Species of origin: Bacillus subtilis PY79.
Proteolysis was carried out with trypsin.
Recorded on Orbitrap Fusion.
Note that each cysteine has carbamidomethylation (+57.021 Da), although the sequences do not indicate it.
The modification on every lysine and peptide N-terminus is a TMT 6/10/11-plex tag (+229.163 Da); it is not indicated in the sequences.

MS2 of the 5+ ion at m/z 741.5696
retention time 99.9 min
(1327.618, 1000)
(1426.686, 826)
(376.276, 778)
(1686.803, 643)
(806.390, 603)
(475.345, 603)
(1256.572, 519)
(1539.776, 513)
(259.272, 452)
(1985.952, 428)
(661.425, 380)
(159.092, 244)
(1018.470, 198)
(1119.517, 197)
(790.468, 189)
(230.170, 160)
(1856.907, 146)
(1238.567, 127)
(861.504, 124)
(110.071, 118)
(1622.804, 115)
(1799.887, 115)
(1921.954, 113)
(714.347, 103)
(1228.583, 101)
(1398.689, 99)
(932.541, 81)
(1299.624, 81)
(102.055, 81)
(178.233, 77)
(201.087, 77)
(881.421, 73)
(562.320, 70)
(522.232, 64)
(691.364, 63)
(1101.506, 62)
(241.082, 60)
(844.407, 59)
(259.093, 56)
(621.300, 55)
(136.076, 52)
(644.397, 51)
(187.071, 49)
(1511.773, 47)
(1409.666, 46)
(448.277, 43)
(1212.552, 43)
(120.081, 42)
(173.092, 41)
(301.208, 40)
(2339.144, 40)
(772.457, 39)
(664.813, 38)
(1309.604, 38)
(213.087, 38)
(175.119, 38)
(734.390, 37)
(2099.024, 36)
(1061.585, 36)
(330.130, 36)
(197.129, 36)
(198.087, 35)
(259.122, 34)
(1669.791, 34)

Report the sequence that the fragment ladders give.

The neutral mass of the precursor (m/z 741.5696, 5+) is 3702.812 Da.

y fragments, read from the C-terminus, starting with one water and one proton (19.018):
y1 376.276: +357.258 = K(+229.16)
y2 475.345: +99.069 = V
y3 661.425: +186.080 = W
y4 790.468: +129.043 = E
y5 861.504: +71.036 = A
y6 932.541: +71.037 = A
y7 1061.585: +129.044 = E
What remains between the final y ion and the whole peptide (MH+)? 2642.23 = an unresolved gap

Take a proton (1.007) as the start and read the b series from the N-terminus:
b1 301.208: +300.201 = A with the terminal +229.16
b2 448.277: +147.069 = F
b3 562.320: +114.043 = N
b4 691.364: +129.044 = E
b5 806.390: +115.026 = D
b7 1018.470: +212.080 = a gap that may be D + P (this step gives no order)
b8 1119.517: +101.047 = T
b9 1256.572: +137.055 = H
b10 1327.618: +71.046 = A
b11 1426.686: +99.068 = V
b12 1539.776: +113.090 = L/I
b13 1686.803: +147.027 = M(+15.99)
b14 1799.887: +113.084 = L/I
b15 1856.907: +57.020 = G
b16 1985.952: +129.045 = E
b17 2099.024: +113.072 = L/I

Joining the ladders at b 2099.024 and y 1061.585: 544.22 = an unresolved gap

Sequence with mass gaps: AFNED[gap 212.080]THAVLM[Oxidation]LGEL[gap 544.22]EAAEWVK. Mass does not tell L from I, so L stands for either.

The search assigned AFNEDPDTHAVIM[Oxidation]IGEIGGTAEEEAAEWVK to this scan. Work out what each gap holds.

212.080: PD, 212.080 by calculation
544.22: GGTAEE, 544.213 by calculation
Calculated mass 3702.813 Da; observed 3702.812 Da.

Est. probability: 0.99
Fragment ions:
1327.618 b10
1426.686 b11
376.276 y1
1686.803 b13
806.390 b5
475.345 y2
1256.572 b9
1539.776 b12
1985.952 b16
661.425 y3
159.092 immonium W
1018.470 b7
1119.517 b8
790.468 y4
230.170 intact tag
1856.907 b15
1238.567 b9-H2O
861.504 y5
110.071 immonium H
1622.804 b13-CH4SO
1799.887 b14
1921.954 b16-CH4SO
1228.583 a9
1398.689 a11
932.541 y6
1299.624 a10
102.055 immonium E
201.087 int(AE)
562.320 b3
522.232 int(PDTHA)
691.364 b4
1101.506 b8-H2O
241.082 int(EE-H2O)
259.093 int(EE)
621.300 int(PDTHAV)
644.397 y3-NH3
187.071 int(GE)
1511.773 a12
1409.666 b11-NH3
448.277 b2
120.081 immonium F
173.092 int(TA)
301.208 b1
772.457 y4-H2O
1309.604 b10-H2O
213.087 int(DP)
2099.024 b17
1061.585 y7
330.130 int(AEE)